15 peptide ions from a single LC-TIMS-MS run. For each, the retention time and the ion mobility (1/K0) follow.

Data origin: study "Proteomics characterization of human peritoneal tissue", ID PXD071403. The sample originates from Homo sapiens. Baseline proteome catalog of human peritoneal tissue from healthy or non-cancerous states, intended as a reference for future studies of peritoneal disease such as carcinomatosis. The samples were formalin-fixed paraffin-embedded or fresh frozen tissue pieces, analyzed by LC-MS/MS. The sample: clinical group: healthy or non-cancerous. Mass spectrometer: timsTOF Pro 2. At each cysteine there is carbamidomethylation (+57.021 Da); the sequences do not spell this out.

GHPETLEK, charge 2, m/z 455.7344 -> 1/K0 0.767, RT 3.6 min
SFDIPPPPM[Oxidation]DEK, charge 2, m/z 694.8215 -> 1/K0 0.926, RT 18.5 min
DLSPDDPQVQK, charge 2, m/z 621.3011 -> 1/K0 0.899, RT 10.5 min
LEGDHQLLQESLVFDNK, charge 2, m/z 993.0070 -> 1/K0 1.135, RT 26.6 min
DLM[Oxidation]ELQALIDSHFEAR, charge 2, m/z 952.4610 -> 1/K0 1.177, RT 36.2 min
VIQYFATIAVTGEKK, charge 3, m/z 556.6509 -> 1/K0 0.847, RT 23.5 min
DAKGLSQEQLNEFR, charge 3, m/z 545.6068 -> 1/K0 0.782, RT 17.9 min
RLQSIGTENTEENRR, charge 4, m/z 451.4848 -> 1/K0 0.751, RT 6.5 min
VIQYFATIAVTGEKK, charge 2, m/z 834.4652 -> 1/K0 1.126, RT 23.5 min
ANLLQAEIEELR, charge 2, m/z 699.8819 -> 1/K0 0.974, RT 32.8 min
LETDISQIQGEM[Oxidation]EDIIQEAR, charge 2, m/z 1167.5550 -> 1/K0 1.214, RT 30.8 min
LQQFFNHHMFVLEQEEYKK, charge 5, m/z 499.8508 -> 1/K0 0.796, RT 22.9 min
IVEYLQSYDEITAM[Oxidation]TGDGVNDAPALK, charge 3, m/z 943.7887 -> 1/K0 1.102, RT 31.2 min
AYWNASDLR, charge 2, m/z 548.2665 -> 1/K0 0.870, RT 20.0 min
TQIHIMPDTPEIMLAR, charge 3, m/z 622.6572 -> 1/K0 0.827, RT 28.1 min